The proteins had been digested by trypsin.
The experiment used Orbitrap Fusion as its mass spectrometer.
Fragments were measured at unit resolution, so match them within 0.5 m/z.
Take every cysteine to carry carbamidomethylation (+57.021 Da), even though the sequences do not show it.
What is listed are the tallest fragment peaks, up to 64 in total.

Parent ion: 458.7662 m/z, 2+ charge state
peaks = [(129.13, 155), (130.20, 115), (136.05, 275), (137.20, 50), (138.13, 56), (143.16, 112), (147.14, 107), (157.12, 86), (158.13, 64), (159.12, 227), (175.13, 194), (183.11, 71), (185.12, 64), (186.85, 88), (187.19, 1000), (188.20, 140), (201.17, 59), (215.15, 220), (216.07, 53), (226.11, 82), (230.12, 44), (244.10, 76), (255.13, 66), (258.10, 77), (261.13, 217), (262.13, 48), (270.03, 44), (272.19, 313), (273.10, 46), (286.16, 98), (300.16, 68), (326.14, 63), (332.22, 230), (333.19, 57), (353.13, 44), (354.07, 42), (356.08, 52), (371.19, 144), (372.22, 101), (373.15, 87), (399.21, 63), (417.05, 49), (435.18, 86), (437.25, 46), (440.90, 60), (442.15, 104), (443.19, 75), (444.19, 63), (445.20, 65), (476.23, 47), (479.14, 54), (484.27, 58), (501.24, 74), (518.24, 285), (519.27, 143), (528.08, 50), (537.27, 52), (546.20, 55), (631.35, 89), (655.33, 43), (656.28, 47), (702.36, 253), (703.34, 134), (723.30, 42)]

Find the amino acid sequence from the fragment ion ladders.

Precursor at m/z 458.7662 and 2+, hence neutral mass 915.518 Da.

y ions: C-terminus first, starting mass water plus a proton (19.018):
y1 147.14: +128.12 = K/Q
y2 261.13: +113.99 = N
y3 332.22: +71.09 = A
y4 518.24: +186.02 = W
y5 631.35: +113.11 = L/I
y6 702.36: +71.01 = A
The whole peptide (MH+) lies 214.17 above the last y ion, matching a gap that could be D + V, or L/I + T

b series, N-terminal residue first, counted from a proton (1.007):
b2 215.15: +214.14 = a gap that could be D + V, or L/I + T
b3 286.16: +71.01 = A
b4 399.21: +113.05 = L/I
b6 656.28: +257.07 = a gap that could be A + W, or C(+57.02) + P, or E + K/Q, or R + T
Last b -> MH+ - H2O (whole peptide): 242.23 = a gap that could be E + L/I, or K/Q + N

Reading, N- to C-terminus: [gap 214.14]ALWAN(K/Q) (unresolved stretches are given as masses). Each L may be isoleucine.

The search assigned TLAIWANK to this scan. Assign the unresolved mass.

TL weighs 214.132, for the gap of 214.14.
The whole peptide comes to 915.518 Da, against 915.518 measured.

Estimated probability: 0.99
Labelled peaks: 129.13: y1-H2O+, 147.14: y1+, 159.12: W immonium, 187.19: a2+, 215.15: b2+, 244.10: y2-NH3+, 258.10: a3+, 261.13: y2+, 286.16: b3+, 332.22: y3+, 399.21: b4+, 501.24: y4-NH3+, 518.24: y4+, 631.35: y5+, 656.28: b6+, 702.36: y6+, 703.34: y6+ isotope